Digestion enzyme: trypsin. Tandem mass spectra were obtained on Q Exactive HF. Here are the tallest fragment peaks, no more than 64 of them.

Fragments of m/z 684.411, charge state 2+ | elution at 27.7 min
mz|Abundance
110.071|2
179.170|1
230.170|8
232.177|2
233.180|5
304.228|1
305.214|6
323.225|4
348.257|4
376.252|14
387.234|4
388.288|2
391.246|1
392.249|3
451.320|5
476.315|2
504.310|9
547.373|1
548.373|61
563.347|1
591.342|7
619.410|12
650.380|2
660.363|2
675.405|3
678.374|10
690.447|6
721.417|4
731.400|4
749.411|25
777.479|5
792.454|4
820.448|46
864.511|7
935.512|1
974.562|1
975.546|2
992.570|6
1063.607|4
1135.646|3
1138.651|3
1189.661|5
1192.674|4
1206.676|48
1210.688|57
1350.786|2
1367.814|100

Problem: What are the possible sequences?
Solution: (tmtpro)-AQSSAAPK(tmtpro) (secure, 99%)

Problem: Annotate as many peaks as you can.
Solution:
  305.21 cleaved tag
  348.26 a1
  376.25 b1
  451.32 y1
  476.32 a2
  504.31 b2
  548.37 y2
  563.35 a3
  591.34 b3
  619.41 y3
  650.38 a4
  660.36 b4-H2O
  675.41 parent-H2O^2+
  678.37 b4
  690.45 y4
  721.42 a5
  731.40 b5-H2O
  749.41 b5
  777.48 y5
  792.45 a6
  820.45 b6
  864.51 y6
  974.56 y7-H2O
  975.55 y7-NH3
  992.57 y7
  1367.81 parent

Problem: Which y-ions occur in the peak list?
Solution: y1, y2, y3, y4, y5, y6 and y7.